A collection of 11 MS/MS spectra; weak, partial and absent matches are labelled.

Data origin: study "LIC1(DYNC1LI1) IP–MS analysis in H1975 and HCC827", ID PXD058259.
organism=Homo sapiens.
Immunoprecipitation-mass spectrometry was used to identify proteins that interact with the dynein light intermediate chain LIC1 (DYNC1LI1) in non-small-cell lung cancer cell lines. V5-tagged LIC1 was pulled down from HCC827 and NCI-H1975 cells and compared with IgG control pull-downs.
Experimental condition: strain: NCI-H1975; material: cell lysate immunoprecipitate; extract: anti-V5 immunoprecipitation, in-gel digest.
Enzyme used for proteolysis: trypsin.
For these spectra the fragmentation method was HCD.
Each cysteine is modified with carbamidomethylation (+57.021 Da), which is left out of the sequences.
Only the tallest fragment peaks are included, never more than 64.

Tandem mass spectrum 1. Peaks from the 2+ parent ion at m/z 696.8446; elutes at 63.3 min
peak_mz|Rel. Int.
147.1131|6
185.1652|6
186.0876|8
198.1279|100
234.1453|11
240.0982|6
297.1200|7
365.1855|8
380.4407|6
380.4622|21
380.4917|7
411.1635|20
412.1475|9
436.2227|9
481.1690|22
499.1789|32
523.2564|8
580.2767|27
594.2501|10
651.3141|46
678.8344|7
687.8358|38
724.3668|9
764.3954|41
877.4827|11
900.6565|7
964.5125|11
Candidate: QGAGDSLIAGSAMSK (confidence 99%)
Assignments:
y1+	147.1131
b2+	186.0876
y2+	234.1453
b3-NH3+	240.0982
b4-NH3+	297.1200
y3+	365.1855
b5-H2O+	411.1635
b5-NH3+	412.1475
y4+	436.2227
b6-NH3+	499.1789
y5+	523.2564
y6+	580.2767
y7+	651.3141
p-H2O++	687.8358
b8-H2O+	724.3668
y8+	764.3954
y9+	877.4827
y10+	964.5125

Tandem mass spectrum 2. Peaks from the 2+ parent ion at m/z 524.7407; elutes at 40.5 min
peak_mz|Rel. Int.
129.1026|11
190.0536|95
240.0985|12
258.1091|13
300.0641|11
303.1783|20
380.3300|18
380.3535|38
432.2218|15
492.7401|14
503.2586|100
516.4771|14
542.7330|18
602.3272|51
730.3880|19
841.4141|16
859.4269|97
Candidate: (ac)-M(ox)EQVAEGAR (confidence 99%)
Assignments:
b1+	190.0536
internal EQ-H2O	240.0985
internal EQ	258.1091
y3+	303.1783
y4+	432.2218
p-CH4SO++	492.7401
y5+	503.2586
y6+	602.3272
y7+	730.3880
y8-H2O+	841.4141
y8+	859.4269

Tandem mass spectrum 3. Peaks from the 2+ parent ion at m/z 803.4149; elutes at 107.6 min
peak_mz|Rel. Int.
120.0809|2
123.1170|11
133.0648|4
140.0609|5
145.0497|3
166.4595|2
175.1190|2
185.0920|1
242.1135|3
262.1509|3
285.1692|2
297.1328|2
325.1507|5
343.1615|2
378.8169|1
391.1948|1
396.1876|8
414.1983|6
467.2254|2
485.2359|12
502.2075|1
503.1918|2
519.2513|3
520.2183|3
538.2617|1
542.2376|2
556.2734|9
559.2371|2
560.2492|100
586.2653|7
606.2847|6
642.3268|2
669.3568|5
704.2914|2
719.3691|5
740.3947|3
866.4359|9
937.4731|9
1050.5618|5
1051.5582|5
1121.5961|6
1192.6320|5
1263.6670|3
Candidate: (ac)-AAGTAAALAFLSQESR (confidence 99%)
Assignments:
imm. F	120.0809
y1+	175.1190
b2+	185.0920
b3+	242.1135
y2+	262.1509
b4-H2O+	325.1507
b4+	343.1615
y3+	391.1948
b5-H2O+	396.1876
b5+	414.1983
b6-H2O+	467.2254
b6+	485.2359
y4+	519.2513
b7-H2O+	538.2617
b7+	556.2734
y5+	606.2847
b8+	669.3568
y6+	719.3691
b9+	740.3947
y7+	866.4359
y8+	937.4731
y9+	1050.5618
y9+ isotope	1051.5582
y10+	1121.5961
y11+	1192.6320
y12+	1263.6670

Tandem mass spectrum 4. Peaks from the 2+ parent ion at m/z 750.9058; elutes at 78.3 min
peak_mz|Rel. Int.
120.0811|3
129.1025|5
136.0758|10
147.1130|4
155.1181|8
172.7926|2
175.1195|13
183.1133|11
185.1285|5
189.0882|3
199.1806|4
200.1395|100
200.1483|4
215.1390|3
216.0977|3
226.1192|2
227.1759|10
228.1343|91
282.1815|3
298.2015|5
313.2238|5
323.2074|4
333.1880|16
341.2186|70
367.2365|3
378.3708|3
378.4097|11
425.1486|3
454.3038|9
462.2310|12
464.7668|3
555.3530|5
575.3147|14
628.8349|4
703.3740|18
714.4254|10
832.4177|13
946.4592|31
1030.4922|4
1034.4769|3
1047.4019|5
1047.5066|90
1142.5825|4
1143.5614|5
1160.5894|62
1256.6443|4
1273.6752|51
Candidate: NILLTNEQLESAR (confidence 99%)
Assignments:
y1+	175.1195
internal IL-CO	199.1806
a2+	200.1395
internal LT	215.1390
internal TN	216.0977
internal IL	227.1759
b2+	228.1343
a3+	313.2238
b3-H2O+	323.2074
y3+	333.1880
b3+	341.2186
b4+	454.3038
y4+	462.2310
b5+	555.3530
y5+	575.3147
y6+	703.3740
y7+	832.4177
y8+	946.4592
y9+	1047.5066
y10-H2O+	1142.5825
y10-NH3+	1143.5614
y10+	1160.5894
y11-NH3+	1256.6443
y11+	1273.6752

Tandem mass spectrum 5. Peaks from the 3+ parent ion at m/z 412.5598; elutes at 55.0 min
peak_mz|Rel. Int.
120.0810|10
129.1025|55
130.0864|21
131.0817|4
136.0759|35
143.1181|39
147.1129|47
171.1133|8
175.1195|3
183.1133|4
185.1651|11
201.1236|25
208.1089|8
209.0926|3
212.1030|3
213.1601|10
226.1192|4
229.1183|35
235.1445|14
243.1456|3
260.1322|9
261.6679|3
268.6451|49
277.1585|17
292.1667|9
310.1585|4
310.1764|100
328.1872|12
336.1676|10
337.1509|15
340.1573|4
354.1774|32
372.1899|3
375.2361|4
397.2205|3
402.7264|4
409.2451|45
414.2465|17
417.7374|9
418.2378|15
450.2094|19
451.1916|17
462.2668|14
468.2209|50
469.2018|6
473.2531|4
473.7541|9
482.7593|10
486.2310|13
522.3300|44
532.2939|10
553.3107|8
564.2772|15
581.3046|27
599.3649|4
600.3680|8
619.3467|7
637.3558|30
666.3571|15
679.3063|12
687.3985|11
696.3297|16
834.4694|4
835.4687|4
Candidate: ENKNIDLVYK (confidence 99%)
Assignments:
y1-H2O+	129.1025
y1-NH3+	130.0864
imm. Y	136.0759
y1+	147.1129
internal LV-CO	185.1651
internal ID-CO	201.1236
internal LV	213.1601
internal ID	229.1183
internal NK	243.1456
y4++	261.6679
y2-H2O+	292.1667
y2+	310.1764
internal DLV	328.1872
b3-H2O+	354.1774
b3+	372.1899
y3+	409.2451
b4-H2O+	468.2209
b4-NH3+	469.2018
b4+	486.2310
y4+	522.3300
b5-H2O+	581.3046
y5-H2O+	619.3467
y5+	637.3558
b6-H2O+	696.3297

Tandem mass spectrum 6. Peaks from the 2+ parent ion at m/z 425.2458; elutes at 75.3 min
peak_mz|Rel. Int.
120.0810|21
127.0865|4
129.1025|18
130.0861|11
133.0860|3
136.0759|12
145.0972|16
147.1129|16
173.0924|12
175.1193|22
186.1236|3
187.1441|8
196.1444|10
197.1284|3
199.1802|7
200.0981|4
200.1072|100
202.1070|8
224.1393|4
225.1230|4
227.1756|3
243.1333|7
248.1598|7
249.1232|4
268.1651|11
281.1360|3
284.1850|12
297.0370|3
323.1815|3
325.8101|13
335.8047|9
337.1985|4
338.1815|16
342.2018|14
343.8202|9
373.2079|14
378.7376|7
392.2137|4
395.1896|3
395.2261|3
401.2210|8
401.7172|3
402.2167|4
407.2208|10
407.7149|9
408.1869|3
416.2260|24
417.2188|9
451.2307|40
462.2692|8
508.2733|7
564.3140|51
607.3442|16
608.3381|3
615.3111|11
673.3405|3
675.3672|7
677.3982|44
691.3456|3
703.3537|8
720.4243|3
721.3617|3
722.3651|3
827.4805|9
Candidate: ATLLFER (confidence 85%)
Assignments:
imm. F	120.0810
a2+	145.0972
b2+	173.0924
y1+	175.1193
b3-H2O+	268.1651
y3+	451.2307
y4+	564.3140
b6+	675.3672
y5+	677.3982

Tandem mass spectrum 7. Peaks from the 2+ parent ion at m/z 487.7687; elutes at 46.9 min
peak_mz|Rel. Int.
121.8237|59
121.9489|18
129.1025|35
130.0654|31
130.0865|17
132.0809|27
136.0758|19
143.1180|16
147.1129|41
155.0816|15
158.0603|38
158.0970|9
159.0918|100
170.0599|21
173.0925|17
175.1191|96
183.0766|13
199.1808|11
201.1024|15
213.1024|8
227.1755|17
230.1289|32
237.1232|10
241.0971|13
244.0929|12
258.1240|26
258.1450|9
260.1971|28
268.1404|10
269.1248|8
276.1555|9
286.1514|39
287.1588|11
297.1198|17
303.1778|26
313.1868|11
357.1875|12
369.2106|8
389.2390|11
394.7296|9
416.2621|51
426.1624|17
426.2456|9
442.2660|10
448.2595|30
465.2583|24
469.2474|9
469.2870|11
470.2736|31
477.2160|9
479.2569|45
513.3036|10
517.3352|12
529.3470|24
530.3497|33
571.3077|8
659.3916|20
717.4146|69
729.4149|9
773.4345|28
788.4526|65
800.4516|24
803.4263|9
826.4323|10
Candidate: WAAEKLEK (confidence 99%)
Assignments:
y1-H2O+	129.1025
y1-NH3+	130.0865
y1+	147.1129
imm. W	159.0918
a2+	230.1289
b2+	258.1240
y2-H2O+	258.1450
y2+	276.1555
y3+	389.2390
y7++	394.7296
internal AEKL	442.2660
p-NH3++	479.2569
y4+	517.3352
y6+	717.4146
y7+	788.4526

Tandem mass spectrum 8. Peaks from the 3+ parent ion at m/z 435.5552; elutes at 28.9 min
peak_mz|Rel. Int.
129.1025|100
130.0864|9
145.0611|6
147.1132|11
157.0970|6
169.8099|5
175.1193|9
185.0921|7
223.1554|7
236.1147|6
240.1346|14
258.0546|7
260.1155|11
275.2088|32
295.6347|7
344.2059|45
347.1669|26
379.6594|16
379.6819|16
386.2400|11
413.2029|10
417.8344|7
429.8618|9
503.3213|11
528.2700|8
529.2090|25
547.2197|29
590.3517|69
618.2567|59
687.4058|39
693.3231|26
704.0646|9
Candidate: DGDKMAPSVEKK (confidence 99%)
Assignments:
y1-H2O+	129.1025
y1-NH3+	130.0864
a2+	145.0611
y1+	147.1132
internal PS-CO	157.0970
internal PS	185.0921
y2+	275.2088
y6++	344.2059
y3-H2O+	386.2400
internal PSVE	413.2029
y4+	503.3213
b5-H2O+	529.2090
b5+	547.2197
y5+	590.3517
b6+	618.2567
y6+	687.4058

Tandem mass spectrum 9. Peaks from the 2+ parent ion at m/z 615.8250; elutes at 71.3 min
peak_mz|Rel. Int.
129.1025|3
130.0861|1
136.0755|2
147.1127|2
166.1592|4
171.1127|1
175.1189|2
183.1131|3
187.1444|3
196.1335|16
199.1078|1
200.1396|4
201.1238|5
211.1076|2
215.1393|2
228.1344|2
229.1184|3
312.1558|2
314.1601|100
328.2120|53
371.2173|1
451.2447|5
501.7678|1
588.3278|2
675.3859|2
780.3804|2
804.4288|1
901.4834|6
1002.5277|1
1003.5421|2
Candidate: EVTPEGLQMVK (confidence 90%)
Assignments:
y1-H2O+	129.1025
y1-NH3+	130.0861
y1+	147.1127
a2+	201.1238
b2-H2O+	211.1076
b2+	229.1184
b3-H2O+	312.1558
y8++	451.2447
y9++	501.7678
y6+	675.3859
y7+	804.4288
y8+	901.4834
y9+	1002.5277

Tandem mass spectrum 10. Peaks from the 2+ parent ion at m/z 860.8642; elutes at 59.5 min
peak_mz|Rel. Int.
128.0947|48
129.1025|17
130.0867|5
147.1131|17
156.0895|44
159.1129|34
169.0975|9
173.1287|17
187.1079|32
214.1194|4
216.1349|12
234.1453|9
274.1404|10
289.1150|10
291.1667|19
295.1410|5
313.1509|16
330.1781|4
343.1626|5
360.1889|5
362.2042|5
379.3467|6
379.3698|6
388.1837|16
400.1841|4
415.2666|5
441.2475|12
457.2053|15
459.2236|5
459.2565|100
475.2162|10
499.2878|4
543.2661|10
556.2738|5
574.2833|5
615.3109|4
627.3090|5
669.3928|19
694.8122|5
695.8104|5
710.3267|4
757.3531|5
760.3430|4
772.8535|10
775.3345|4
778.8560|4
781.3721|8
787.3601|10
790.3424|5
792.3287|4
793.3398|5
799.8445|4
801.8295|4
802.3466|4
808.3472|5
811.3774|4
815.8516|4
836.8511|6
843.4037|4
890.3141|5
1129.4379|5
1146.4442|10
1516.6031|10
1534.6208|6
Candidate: not identified

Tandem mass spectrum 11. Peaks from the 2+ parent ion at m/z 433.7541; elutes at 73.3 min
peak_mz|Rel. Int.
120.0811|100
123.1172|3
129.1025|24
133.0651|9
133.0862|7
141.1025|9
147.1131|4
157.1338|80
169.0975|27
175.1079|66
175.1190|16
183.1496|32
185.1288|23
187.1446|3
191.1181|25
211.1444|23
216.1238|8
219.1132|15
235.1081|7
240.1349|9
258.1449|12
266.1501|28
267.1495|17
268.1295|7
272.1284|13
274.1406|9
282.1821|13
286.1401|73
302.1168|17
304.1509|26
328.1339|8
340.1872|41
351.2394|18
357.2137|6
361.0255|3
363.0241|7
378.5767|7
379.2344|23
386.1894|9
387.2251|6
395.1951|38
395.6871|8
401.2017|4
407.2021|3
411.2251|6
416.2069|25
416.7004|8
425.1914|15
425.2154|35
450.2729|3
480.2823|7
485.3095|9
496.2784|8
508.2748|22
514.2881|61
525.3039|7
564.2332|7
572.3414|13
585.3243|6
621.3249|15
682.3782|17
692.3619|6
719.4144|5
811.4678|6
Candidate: not identified